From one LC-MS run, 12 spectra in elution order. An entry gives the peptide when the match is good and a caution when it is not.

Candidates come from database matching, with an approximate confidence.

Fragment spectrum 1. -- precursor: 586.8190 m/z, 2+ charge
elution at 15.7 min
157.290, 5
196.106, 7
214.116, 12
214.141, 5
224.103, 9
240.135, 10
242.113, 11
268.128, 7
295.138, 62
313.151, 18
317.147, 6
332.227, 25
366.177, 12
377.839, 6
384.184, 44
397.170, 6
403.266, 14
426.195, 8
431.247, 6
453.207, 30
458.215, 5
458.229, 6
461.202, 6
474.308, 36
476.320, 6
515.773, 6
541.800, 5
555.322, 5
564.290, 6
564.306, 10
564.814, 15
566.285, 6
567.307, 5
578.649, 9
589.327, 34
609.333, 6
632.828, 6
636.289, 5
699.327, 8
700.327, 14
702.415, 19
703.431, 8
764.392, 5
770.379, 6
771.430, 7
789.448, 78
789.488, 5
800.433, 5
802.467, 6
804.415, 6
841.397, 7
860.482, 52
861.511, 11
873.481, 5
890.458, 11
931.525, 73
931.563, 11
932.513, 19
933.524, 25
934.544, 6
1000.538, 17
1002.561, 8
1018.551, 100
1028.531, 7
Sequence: QAAEALDAAK[Carbamidomethyl]K [40%]
Labelled peaks: 332.227 y2, 403.266 y3, 453.207 b5-H2O, 474.308 y4, 566.285 b6-H2O, 589.327 y5, 699.327 b7, 702.415 y6, 770.379 b8, 841.397 b9

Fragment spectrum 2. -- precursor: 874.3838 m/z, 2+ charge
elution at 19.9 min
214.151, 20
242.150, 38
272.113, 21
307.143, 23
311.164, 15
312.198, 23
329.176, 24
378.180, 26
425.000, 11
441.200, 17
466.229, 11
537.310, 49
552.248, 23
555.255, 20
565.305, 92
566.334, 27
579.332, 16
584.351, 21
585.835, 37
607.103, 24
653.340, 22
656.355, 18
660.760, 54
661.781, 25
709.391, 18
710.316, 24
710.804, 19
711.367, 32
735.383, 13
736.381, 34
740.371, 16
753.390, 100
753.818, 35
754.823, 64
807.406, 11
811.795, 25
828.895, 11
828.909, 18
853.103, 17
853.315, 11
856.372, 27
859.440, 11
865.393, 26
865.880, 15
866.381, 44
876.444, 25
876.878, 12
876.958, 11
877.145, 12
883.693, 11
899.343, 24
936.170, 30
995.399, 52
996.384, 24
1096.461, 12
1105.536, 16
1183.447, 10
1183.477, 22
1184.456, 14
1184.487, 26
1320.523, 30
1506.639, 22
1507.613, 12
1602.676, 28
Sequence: [Carbamidomethyl]-AISVHSTPEGC[Carbamidomethyl]SSAC[Carbamidomethyl]K [65%]
Labelled peaks: 242.150 b2, 307.143 y2, 329.176 b3, 378.180 y3, 537.310 a5, 552.248 y5, 565.305 b5, 660.760 y12^2, 710.316 y13^2, 735.383 b7-H2O, 753.390 b7, 753.818 y14^2, 865.393 parent-H2O^2, 865.880 parent-NH3^2, 995.399 y9, 1096.461 y10, 1183.477 y11, 1184.487 y11 M+1, 1320.523 y12, 1506.639 y14, 1602.676 y15-NH3

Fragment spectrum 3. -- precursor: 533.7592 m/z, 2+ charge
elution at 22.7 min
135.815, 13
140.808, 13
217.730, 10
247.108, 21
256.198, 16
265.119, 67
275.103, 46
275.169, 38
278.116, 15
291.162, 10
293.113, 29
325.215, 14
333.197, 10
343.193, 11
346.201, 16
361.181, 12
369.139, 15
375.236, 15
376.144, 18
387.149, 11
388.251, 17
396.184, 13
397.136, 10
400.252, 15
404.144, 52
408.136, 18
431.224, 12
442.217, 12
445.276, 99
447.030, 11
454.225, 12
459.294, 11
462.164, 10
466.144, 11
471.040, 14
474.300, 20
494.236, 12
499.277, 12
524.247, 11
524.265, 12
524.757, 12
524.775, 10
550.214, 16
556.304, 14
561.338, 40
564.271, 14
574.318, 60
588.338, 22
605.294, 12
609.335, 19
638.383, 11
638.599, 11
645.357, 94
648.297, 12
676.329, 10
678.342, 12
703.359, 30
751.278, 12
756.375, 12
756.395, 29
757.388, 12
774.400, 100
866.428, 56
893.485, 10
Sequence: no confident match

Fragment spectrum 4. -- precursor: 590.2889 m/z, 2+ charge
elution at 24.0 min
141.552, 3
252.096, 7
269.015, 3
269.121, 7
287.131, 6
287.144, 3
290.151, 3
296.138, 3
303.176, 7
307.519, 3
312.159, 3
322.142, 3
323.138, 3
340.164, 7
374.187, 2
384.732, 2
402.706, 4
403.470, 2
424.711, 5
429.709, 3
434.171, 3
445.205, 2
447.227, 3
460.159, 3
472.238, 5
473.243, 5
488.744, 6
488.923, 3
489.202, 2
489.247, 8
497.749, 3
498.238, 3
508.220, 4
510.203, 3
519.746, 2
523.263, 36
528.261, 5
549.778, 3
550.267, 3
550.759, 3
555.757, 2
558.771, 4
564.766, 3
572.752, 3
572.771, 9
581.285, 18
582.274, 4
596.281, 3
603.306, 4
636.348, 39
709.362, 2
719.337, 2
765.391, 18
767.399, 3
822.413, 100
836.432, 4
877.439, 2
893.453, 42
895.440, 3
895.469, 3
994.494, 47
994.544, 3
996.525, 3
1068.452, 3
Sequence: unassigned

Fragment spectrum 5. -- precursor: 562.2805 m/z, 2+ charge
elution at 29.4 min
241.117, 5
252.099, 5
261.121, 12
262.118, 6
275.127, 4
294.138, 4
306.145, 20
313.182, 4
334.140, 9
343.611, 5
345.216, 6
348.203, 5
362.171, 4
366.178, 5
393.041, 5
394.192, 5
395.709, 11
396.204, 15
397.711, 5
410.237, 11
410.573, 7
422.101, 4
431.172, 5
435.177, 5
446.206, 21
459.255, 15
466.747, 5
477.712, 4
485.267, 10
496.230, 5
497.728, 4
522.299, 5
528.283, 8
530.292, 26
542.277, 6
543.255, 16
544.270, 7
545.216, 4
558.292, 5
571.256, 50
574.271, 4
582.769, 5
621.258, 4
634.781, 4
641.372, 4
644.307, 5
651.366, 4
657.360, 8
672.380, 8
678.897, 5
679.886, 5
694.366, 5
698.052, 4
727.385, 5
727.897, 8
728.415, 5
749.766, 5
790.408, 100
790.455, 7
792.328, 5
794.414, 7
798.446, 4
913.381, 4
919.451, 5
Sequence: [Carbamidomethyl]-FEPYANPTK [85%]
From protein: Heterogeneous nuclear ribonucleoprotein M (HNRNPM, P52272)
Protein positions: 61-69
Labelled peaks: 306.145 a2, 334.140 b2, 345.216 y3, 395.709 y7^2, 446.206 int PYAN, 459.255 y4, 530.292 y5, 543.255 int PYANP, 644.307 int PYANPT, 790.408 y7, 919.451 y8

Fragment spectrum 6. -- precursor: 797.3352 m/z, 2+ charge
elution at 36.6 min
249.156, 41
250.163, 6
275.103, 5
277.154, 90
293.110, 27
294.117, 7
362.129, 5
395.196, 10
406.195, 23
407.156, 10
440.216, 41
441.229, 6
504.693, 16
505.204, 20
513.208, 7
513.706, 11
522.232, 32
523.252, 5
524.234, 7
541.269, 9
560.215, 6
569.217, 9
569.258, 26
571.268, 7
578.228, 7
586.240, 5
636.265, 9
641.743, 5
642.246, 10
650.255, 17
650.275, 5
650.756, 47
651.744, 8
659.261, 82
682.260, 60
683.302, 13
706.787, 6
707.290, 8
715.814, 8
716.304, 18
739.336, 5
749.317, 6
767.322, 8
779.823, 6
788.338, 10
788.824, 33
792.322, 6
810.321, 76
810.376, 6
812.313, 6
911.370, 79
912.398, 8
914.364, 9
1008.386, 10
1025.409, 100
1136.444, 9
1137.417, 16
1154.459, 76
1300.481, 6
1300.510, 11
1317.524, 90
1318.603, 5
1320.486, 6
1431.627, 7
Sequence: YLYENTQC[Carbamidomethyl]W[Dioxidation]ER [85%]
From protein: Gastric inhibitory polypeptide receptor (GIPR, P48546)
Protein positions: 279-289
Labelled peaks: 249.156 a2, 277.154 b2, 406.195 int LYE, 407.156 int YEN, 440.216 b3, 504.693 y7-NH3^2, 505.204 y3-NH3, 513.208 y7^2, 522.232 y3, 569.217 y8-NH3^2, 569.258 b4, 650.255 y9-H2O^2, 650.756 y9-NH3^2, 659.261 y9^2, 682.260 y4, 683.302 b5, 706.787 y10-H2O^2, 707.290 y10-NH3^2, 715.814 y10^2, 767.322 b6-NH3, 788.338 parent-H2O^2, 788.824 parent-NH3^2, 810.321 y5, 911.370 y6, 912.398 b7, 1008.386 y7-NH3, 1025.409 y7, 1136.444 y8-H2O, 1137.417 y8-NH3, 1154.459 y8, 1300.481 y9-NH3, 1317.524 y9

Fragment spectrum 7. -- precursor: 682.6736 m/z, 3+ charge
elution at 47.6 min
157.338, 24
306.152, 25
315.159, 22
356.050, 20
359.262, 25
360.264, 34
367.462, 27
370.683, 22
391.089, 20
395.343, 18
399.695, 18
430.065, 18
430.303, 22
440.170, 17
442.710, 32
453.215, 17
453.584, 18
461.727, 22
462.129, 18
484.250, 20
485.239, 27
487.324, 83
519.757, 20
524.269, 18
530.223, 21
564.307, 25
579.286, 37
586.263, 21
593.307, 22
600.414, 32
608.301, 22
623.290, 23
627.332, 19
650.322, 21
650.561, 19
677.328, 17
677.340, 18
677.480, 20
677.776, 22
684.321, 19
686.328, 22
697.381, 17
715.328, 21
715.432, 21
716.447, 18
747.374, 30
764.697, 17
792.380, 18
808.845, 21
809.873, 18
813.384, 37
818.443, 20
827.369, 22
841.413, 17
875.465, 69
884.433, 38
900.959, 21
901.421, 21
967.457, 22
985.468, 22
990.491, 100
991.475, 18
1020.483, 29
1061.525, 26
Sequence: [Carbamidomethyl]-STVPHAYATADC[Carbamidomethyl]DLGAVLK [55%]; STVPH[Carbamidomethyl]AYATADC[Carbamidomethyl]DLGAVLK [10%]
Labelled peaks under the best match: 306.152 int PHA, 359.262 y3, 391.089 int DC[Carbamidomethyl]D, 430.303 y4, 442.710 b8^2, 462.129 int ADC[Carbamidomethyl]D, 487.324 y5, 519.757 b10-H2O^2, 579.286 b5, 586.263 b11^2, 600.414 y6, 608.301 y12-H2O^2, 650.322 b6, 715.432 y7, 808.845 b15^2, 813.384 b7, 875.465 y8, 884.433 b8, 900.959 y17^2, 967.457 b9-H2O, 985.468 b9, 990.491 y9, 1061.525 y10

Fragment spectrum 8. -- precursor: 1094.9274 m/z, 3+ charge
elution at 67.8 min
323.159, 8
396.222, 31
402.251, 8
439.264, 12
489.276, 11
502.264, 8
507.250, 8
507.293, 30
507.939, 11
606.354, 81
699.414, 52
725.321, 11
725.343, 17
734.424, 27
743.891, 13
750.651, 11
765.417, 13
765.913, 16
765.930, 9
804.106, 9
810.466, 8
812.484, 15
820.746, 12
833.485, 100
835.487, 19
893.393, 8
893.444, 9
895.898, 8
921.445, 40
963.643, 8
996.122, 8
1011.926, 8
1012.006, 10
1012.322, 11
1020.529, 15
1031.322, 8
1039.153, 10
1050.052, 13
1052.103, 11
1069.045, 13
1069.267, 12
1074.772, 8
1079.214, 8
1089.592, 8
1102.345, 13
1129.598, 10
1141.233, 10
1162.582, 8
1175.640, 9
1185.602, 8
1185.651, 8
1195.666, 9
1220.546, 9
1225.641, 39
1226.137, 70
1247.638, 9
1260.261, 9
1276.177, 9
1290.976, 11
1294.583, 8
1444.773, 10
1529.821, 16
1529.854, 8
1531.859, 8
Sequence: [Carbamidomethyl]-VAPAPAAVVPPTGPGM[Oxidation]APVPTGVFTDIPISNIR [30%]
Labelled peaks: 396.222 b4, 402.251 y3, 489.276 y4, 502.264 int PTGVF, 507.293 int PAPAAV, 699.414 y6, 734.424 b8, 765.417 y14^2, 765.913 y14^2 M+1, 812.484 y7, 833.485 b9, 1069.045 y21-H2O^2, 1175.640 y10, 1185.651 b13, 1225.641 y24^2, 1226.137 y24^2 M+1, 1529.821 y14

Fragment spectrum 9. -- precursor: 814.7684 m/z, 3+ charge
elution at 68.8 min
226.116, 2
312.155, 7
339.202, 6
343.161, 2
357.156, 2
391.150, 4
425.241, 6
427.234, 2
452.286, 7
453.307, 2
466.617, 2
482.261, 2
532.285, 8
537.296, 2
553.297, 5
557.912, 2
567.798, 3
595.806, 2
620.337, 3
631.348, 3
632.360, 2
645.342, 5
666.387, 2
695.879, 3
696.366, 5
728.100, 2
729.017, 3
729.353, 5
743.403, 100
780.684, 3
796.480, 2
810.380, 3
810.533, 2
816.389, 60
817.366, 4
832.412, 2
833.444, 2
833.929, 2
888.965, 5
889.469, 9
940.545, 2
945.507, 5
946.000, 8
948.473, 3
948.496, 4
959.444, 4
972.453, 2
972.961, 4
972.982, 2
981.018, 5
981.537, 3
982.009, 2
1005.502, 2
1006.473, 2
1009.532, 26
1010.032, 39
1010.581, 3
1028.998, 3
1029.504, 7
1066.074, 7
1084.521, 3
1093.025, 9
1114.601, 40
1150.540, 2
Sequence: DVPIGAIIC[Carbamidomethyl]ITVGK[Carbamidomethyl]PEDIEAFK [10%]; DVPIGAIIC[Carbamidomethyl]ITVGKPED[Carbamidomethyl]IEAFK [10%]; DVPIGAIIC[Carbamidomethyl]ITVGKPE[Carbamidomethyl]DIEAFK [10%]; DVPIGAIIC[Carbamidomethyl]ITVGKPEDIE[Carbamidomethyl]AFK [10%]
Labelled peaks under the best match: 312.155 b3, 339.202 int PIGA, 425.241 b4, 452.286 int PIGAI, 482.261 b5, 553.297 b6, 595.806 y10^2, 645.342 y11^2, 666.387 b7, 743.403 y13-H2O^2, 832.412 y14^2, 888.965 y15^2, 889.469 y15^2 M+1, 945.507 y16^2, 946.000 y16^2 M+1, 948.473 y8, 981.018 y17^2, 1009.532 y18^2, 1010.032 y18^2 M+1, 1066.074 y19^2, 1114.601 y20^2

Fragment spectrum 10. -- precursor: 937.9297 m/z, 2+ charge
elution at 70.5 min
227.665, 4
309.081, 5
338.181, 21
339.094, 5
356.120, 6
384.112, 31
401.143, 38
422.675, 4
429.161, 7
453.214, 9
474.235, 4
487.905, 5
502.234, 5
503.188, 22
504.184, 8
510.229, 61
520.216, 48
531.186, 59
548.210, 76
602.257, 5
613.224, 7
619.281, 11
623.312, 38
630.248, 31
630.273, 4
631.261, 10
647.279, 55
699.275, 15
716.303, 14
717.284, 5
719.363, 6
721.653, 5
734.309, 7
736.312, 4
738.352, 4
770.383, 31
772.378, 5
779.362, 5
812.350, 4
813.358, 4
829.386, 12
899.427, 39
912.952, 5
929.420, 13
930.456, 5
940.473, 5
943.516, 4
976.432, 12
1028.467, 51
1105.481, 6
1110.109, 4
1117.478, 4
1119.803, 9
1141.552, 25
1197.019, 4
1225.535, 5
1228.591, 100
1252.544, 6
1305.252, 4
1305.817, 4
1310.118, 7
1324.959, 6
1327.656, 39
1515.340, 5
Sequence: NGD[Carbamidomethyl]GFVSLEEFLGDYR [20%]; [Carbamidomethyl]-NGDGFVSLEEFLGDYR [10%]
Labelled peaks under the best match: 338.181 y2, 384.112 b4-NH3, 401.143 b4, 453.214 y3, 510.229 y4, 520.216 a5, 531.186 b5-NH3, 548.210 b5, 619.281 a6, 623.312 y5, 630.248 b6-NH3, 647.279 b6, 716.303 b7-H2O, 717.284 b7-NH3, 734.309 b7, 770.383 y6, 829.386 b8-H2O, 899.427 y7, 929.420 parent-NH3^2, 976.432 b9, 1028.467 y8, 1105.481 b10, 1141.552 y9, 1228.591 y10, 1252.544 b11, 1327.656 y11

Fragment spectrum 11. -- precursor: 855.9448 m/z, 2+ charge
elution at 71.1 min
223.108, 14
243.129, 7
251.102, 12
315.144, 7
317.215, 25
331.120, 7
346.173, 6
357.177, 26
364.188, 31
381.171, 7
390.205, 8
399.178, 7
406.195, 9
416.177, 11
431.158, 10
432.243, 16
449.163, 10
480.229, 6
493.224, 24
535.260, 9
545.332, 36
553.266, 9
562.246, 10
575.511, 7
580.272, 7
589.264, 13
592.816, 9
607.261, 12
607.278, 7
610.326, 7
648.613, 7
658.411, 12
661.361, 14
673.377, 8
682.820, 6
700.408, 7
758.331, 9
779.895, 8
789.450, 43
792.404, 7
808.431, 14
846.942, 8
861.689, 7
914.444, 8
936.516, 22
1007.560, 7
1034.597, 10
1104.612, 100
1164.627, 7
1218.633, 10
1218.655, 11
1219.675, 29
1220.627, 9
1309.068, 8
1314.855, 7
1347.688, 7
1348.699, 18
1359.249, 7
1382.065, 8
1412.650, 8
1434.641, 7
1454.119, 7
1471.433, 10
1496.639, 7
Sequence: SYLENPAFMLLDLK[Carbamidomethyl] [40%]; SYLENPAFMLLD[Carbamidomethyl]LK [15%]
Labelled peaks under the best match: 223.108 a2, 251.102 b2, 317.215 y2, 346.173 b3-H2O, 357.177 int LEN, 364.188 b3, 406.195 int YLE, 432.243 y3, 493.224 b4, 545.332 y4, 589.264 b5-H2O, 607.278 b5, 658.411 y5, 673.377 int PAFMLL, 758.331 b7-NH3, 789.450 y6, 846.942 parent-H2O^2, 936.516 y7, 1007.560 y8, 1104.612 y9, 1218.655 y10, 1347.688 y11

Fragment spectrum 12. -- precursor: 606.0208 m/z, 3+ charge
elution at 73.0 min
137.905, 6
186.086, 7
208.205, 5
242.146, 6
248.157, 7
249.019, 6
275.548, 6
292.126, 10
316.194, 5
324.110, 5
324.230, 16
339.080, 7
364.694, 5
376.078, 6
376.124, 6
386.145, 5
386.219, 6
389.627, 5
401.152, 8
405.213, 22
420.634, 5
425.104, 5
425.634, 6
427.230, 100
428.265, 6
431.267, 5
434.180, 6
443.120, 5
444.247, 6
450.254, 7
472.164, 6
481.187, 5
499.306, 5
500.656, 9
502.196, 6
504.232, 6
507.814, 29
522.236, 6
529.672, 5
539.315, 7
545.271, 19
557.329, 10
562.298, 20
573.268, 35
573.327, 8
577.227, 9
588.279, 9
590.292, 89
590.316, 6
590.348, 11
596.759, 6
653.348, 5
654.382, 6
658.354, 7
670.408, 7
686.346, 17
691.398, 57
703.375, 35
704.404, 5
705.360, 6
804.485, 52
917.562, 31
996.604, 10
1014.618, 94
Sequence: [Carbamidomethyl]-GALQYLVPILTQTLTK [75%]
Labelled peaks: 186.086 b2, 248.157 y2, 292.126 int QY, 324.230 int PIL, 405.213 int LQY, 427.230 b4, 444.247 int LTQT, 499.306 y9-NH3^2, 507.814 y9^2, 562.298 a5, 573.268 b5-NH3, 573.327 y5-NH3, 590.292 b5, 590.348 y5, 654.382 int PILTQT, 686.346 b6-NH3, 691.398 y6, 703.375 b6, 804.485 y7, 917.562 y8, 996.604 y9-H2O, 1014.618 y9

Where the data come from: The specimen is from Homo sapiens. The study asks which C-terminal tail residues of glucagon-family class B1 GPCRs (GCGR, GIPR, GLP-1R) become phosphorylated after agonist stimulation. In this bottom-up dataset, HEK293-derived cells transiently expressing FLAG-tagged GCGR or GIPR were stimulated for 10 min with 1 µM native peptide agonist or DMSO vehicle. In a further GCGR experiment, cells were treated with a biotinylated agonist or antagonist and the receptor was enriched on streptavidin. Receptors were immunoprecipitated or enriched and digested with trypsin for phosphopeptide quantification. Sample conditions: strain: FreeStyle 293-F; material: cells; treatment: vehicle (DMSO); time: 10 min. For digestion, trypsin was used.